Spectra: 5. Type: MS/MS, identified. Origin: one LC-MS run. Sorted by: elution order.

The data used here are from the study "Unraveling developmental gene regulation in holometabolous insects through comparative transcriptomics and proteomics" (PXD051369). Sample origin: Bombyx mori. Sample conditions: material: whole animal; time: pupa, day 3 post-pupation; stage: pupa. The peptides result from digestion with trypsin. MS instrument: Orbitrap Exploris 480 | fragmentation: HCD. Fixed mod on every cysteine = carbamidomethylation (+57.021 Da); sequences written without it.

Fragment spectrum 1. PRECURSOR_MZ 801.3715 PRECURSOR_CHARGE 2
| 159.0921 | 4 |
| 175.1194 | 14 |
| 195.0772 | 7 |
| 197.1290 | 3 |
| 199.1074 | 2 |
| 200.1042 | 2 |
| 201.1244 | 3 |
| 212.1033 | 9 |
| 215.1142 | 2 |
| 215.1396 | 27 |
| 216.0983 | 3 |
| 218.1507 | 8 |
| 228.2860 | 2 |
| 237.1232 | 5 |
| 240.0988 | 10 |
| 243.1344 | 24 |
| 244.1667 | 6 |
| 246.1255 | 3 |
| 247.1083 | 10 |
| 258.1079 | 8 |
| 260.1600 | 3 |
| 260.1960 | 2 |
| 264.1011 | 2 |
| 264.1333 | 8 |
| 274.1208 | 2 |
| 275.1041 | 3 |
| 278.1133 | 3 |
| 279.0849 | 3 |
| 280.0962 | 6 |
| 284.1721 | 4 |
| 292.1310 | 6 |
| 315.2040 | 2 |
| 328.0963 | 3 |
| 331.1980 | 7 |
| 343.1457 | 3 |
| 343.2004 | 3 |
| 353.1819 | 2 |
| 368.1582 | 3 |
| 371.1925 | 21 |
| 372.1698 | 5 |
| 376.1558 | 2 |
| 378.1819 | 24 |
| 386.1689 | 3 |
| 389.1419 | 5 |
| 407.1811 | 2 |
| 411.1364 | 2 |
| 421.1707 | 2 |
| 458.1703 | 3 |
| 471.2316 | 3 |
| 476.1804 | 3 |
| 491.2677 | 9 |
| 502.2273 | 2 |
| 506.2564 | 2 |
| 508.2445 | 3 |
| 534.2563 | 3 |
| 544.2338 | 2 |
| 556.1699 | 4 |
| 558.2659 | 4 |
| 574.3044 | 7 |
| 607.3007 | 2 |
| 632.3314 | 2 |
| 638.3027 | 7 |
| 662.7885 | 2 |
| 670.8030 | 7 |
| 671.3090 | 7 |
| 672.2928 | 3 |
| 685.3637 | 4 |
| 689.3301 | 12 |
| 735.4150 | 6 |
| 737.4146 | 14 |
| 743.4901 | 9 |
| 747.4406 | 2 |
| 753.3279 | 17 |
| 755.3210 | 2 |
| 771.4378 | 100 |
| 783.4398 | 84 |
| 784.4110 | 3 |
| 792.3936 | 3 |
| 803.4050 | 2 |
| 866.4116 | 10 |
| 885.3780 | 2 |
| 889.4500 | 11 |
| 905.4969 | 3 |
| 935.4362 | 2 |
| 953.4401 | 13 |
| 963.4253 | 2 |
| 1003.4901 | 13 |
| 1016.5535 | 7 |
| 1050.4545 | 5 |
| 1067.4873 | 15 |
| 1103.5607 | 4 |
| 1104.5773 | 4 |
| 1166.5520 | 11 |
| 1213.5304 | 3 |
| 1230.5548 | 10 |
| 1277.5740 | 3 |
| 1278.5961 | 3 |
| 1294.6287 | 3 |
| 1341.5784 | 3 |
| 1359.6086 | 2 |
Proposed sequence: LEQYNSLDM[Oxidation]ICAK isolated at M+1
Match probability: 0.99
PTMs: oxidation on M9; Share of listed intensity explained: 38%; Cleavages seen: 10 of 12; Protein match: Scolexin (100101171, Q1HPY5)
Assigned peaks:
* 218.15 = y2+
* 378.18 = y3+
* 491.27 = y4+
* 638.30 = y5+
* 753.33 = y6+
* 866.41 = y7+
* 953.44 = y8+
* 1067.49 = y9+
* 1230.55 = y10+
* 243.13 = b2+
* 371.19 = b3+
* 534.26 = b4+
* 201.12 = y2-NH3+
* 574.30 = y5-CH4SO+
* 689.33 = y6-CH4SO+
* 368.16 = y6-H2O++
* 889.45 = y8-CH4SO+
* 935.44 = y8-H2O+
* 1003.49 = y9-CH4SO+
* 1050.45 = y9-NH3+
* 1166.55 = y10-CH4SO+
* 1213.53 = y10-NH3+
* 1341.58 = y11-NH3+
* 670.80 = y11-H2O++
* 353.18 = b3-H2O+
* 215.14 = a2+
* 343.20 = a3+
* 376.16 = internal-LDM[Oxidation]
* 421.17 = internal-EQY
* 671.31 = y11-H2O++ 13C

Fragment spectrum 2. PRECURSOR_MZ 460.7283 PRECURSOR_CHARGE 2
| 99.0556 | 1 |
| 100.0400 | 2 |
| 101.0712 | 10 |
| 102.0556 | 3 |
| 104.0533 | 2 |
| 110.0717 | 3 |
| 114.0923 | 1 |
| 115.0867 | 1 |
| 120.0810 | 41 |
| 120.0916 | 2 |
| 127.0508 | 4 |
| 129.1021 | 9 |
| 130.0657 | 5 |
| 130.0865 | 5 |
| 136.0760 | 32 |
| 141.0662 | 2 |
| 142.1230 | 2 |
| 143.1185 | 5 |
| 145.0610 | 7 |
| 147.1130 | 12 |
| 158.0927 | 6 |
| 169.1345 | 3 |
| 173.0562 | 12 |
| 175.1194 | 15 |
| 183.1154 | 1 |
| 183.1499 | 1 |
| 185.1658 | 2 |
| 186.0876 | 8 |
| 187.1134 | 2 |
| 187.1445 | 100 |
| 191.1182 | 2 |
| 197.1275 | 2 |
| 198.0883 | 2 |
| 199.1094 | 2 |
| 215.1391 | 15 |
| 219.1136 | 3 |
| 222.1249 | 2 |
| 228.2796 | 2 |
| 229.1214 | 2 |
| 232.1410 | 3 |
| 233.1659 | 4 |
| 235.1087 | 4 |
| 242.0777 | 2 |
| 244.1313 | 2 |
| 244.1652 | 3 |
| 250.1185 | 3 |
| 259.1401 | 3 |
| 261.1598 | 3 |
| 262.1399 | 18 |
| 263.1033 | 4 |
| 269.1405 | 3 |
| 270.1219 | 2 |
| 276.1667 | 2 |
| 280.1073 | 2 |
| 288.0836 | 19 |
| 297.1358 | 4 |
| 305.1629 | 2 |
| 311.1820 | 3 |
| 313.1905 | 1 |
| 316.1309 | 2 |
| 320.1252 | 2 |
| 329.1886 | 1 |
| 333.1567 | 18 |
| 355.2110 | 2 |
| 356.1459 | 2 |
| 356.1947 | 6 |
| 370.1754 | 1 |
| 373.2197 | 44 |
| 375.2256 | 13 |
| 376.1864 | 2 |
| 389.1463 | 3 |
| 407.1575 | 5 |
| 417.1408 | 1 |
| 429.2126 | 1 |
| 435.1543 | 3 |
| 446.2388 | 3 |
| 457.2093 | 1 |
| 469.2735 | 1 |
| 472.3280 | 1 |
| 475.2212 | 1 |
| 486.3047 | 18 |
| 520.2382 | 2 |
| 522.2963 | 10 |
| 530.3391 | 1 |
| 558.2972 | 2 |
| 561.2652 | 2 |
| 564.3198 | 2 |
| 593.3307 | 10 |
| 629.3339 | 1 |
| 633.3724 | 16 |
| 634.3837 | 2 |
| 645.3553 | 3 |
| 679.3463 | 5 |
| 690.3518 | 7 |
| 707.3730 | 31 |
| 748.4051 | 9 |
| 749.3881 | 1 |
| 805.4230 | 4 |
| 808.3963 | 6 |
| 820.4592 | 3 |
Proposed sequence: N[Deamidated]GDFLPTR
Match probability: 0.99
PTMs: deamidation on N1; Share of listed intensity explained: 33%; Cleavages seen: 7 of 7; Protein match: 26S proteasome non-ATPase regulatory subunit 4 (778515, Q2F5X3)
Assigned peaks:
* 175.12 = y1+
* 276.17 = y2+
* 373.22 = y3+
* 486.30 = y4+
* 633.37 = y5+
* 748.41 = y6+
* 805.42 = y7+
* 173.06 = b2+
* 288.08 = b3+
* 435.15 = b4+
* 158.09 = y1-NH3+
* 259.14 = y2-NH3+
* 355.21 = y3-H2O+
* 356.19 = y3-NH3+
* 469.27 = y4-NH3+
* 417.14 = b4-H2O+
* 145.06 = a2+
* 407.16 = a4+
* 320.13 = internal-GDF
* 376.19 = internal-DFL
* 120.08 = imm(F)

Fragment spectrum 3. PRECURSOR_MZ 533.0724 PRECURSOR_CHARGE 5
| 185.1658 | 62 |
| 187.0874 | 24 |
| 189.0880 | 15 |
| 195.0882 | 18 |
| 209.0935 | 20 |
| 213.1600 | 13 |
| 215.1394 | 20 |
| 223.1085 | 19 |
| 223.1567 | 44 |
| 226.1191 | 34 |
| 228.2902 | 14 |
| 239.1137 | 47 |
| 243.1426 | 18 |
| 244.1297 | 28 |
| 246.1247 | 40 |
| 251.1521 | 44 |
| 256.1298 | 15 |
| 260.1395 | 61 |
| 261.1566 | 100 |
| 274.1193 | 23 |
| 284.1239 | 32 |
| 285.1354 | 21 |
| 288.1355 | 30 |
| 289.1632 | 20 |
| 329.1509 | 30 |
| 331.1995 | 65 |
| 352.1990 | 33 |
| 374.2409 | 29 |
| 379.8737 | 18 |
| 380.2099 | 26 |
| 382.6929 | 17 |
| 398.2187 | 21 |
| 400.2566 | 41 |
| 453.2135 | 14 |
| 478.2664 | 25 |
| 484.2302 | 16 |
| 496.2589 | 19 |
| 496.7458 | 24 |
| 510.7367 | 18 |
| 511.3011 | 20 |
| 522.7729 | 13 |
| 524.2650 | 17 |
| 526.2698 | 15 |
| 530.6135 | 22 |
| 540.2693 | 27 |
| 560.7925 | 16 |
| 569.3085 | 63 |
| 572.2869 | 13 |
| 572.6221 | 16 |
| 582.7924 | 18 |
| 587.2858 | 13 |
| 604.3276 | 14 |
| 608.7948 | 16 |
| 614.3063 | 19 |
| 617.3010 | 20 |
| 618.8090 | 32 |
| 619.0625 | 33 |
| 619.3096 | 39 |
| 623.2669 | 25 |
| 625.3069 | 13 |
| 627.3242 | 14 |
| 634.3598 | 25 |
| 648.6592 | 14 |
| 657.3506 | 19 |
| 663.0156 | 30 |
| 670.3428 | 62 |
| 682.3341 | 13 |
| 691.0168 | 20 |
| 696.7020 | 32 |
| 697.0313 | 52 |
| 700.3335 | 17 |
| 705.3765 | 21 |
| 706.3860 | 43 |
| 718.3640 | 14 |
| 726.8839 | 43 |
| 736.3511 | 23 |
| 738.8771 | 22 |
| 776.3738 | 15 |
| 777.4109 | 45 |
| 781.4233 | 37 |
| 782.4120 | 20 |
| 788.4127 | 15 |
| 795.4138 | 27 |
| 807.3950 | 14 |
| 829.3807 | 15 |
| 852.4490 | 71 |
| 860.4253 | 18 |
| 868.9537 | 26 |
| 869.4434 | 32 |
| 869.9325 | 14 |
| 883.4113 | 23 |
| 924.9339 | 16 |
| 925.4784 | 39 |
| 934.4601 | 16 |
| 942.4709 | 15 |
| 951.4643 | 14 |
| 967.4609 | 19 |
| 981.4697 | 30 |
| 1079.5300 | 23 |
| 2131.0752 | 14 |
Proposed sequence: GLESWTHLFHLSDNRDQLHINK isolated at M+1
Match probability: 0.99
PTMs: none; Share of listed intensity explained: 26%; Cleavages seen: 10 of 21
Assigned peaks:
* 261.16 = y2+
* 374.24 = y3+
* 511.30 = y4+
* 569.31 = y9++
* 379.87 = y9+++
* 670.34 = y11++
* 726.88 = y12++
* 795.41 = y13++
* 530.61 = y13+++
* 868.95 = y14++
* 663.02 = y16+++
* 696.70 = y17+++
* 244.13 = y2-NH3+
* 560.79 = y9-NH3++
* 718.36 = y12-NH3++
* 860.43 = y14-NH3++
* 352.20 = internal-THL
* 398.22 = internal-HLF
* 453.21 = internal-HLSD
* 380.21 = y9+++ 13C
* 697.03 = y17+++ 13C

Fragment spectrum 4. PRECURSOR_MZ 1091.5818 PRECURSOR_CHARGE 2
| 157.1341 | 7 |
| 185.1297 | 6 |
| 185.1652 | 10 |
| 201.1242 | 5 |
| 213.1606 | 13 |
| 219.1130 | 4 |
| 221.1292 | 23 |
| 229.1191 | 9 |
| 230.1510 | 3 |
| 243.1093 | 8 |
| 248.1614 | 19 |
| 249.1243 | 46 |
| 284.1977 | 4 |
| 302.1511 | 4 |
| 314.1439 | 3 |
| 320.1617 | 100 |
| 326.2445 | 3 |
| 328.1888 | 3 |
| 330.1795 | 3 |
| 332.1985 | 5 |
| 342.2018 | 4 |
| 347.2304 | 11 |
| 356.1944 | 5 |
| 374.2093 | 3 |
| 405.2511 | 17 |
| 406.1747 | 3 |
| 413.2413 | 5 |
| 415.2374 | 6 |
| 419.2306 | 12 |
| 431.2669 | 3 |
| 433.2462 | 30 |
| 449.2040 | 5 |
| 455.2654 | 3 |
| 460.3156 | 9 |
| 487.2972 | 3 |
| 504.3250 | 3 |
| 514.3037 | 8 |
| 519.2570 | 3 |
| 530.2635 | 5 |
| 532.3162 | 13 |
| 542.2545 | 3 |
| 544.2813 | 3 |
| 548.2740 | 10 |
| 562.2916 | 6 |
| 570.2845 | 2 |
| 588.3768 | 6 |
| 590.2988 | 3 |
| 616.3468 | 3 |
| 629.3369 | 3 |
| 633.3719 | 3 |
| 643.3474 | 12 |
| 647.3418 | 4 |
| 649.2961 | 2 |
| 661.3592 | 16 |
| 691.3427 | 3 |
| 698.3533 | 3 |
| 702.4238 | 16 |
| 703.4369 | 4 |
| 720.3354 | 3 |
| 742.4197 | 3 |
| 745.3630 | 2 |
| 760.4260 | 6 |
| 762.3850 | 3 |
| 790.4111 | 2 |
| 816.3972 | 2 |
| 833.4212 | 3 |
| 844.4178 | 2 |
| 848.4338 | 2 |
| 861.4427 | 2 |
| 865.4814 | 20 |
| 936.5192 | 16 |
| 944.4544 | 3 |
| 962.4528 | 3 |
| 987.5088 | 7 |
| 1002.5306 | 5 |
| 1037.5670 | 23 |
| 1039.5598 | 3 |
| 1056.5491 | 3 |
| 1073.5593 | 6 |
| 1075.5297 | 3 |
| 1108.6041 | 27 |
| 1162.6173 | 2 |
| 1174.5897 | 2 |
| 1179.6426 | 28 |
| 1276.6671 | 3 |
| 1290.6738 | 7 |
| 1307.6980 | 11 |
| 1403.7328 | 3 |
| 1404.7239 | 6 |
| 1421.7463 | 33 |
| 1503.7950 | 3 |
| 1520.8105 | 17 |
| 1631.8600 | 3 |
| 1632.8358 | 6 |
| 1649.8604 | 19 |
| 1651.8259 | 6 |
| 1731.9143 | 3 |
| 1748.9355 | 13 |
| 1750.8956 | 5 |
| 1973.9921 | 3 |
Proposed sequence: TFAIVEVNQAATAYNQLVTK isolated at M+1
Match probability: 0.99
PTMs: none; Share of listed intensity explained: 82%; Cleavages seen: 17 of 19
Assigned peaks:
* 248.16 = y2+
* 347.23 = y3+
* 460.32 = y4+
* 588.38 = y5+
* 702.42 = y6+
* 865.48 = y7+
* 936.52 = y8+
* 1037.57 = y9+
* 1108.60 = y10+
* 1179.64 = y11+
* 1307.70 = y12+
* 1421.75 = y13+
* 1520.81 = y14+
* 1649.86 = y15+
* 1748.94 = y16+
* 249.12 = b2+
* 320.16 = b3+
* 433.25 = b4+
* 532.32 = b5+
* 661.36 = b6+
* 760.43 = b7+
* 1002.53 = b9+
* 1073.56 = b10+
* 230.15 = y2-H2O+
* 1162.62 = y11-NH3+
* 1290.67 = y12-NH3+
* 1403.73 = y13-H2O+
* 1404.72 = y13-NH3+
* 1503.80 = y14-NH3+
* 1631.86 = y15-H2O+
* 1632.84 = y15-NH3+
* 302.15 = b3-H2O+
* 415.24 = b4-H2O+
* 514.30 = b5-H2O+
* 643.35 = b6-H2O+
* 742.42 = b7-H2O+
* 1056.55 = b10-NH3+
* 221.13 = a2+
* 405.25 = a4+
* 157.13 = internal-AI-CO
* 185.13 = internal-AI
* 185.17 = internal-IV-CO
* 201.12 = internal-VT
* 213.16 = internal-IV
* 219.11 = internal-FA
* 229.12 = internal-VE
* 243.11 = internal-NQ
* 284.20 = internal-AIV
* 328.19 = internal-VEV
* 332.20 = internal-FAI
* 342.20 = internal-IVE
* 356.19 = internal-NQL
* 406.17 = internal-YNQ
* 413.24 = internal-AIVE
* 431.27 = internal-FAIV
* 455.27 = internal-NQLV
* 519.26 = internal-YNQL

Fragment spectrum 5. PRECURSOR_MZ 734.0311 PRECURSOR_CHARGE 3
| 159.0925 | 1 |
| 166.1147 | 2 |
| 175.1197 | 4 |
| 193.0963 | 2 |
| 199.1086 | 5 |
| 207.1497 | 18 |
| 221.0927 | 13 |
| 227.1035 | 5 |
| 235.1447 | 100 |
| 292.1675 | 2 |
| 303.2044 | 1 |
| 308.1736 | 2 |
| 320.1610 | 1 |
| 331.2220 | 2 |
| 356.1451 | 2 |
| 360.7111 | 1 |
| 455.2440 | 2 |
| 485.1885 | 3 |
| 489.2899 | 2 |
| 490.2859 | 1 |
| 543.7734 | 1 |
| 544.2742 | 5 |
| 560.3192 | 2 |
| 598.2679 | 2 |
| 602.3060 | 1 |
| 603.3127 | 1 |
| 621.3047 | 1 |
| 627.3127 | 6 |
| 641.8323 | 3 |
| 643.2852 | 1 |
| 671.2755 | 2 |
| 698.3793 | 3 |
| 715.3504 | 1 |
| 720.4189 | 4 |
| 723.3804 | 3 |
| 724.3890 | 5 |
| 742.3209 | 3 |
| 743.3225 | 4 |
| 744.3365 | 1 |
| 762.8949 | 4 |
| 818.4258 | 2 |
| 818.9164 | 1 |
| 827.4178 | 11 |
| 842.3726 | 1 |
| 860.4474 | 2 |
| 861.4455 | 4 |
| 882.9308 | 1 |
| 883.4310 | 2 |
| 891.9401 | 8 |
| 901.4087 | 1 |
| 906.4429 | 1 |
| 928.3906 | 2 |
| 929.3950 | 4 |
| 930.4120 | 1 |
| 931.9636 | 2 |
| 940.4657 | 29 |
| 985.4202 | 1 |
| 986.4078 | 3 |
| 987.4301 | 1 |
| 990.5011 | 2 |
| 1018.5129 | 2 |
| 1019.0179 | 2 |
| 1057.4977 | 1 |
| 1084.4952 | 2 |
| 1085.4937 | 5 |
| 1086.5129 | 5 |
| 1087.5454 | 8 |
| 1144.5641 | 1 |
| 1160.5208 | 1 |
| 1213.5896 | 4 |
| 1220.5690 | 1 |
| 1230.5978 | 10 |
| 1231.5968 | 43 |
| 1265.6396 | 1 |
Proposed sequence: YGVPEEEIFQTADLFERR isolated at M+1
Match probability: 0.99
PTMs: none; Share of listed intensity explained: 29%; Cleavages seen: 11 of 17; Protein match: Calponin-homology (CH) domain-containing protein (101738621, A0A8R2AJ40)
Assigned peaks:
* 175.12 = y1+
* 331.22 = y2+
* 166.11 = y2++
* 720.42 = y5+
* 360.71 = y5++
* 641.83 = y10++
* 698.38 = y11++
* 762.89 = y12++
* 827.42 = y13++
* 891.94 = y14++
* 940.47 = y15++
* 627.31 = y15+++
* 1018.51 = y17++
* 221.09 = b2+
* 320.16 = b3+
* 818.43 = y6-NH3+
* 990.50 = y8-NH3+
* 1265.64 = y10-NH3+
* 882.93 = y14-H2O++
* 883.43 = y14-NH3++
* 193.10 = a2+
* 292.17 = a3+
* 356.15 = internal-PEE
* 485.19 = internal-PEEE
* 1019.02 = y17++ 13C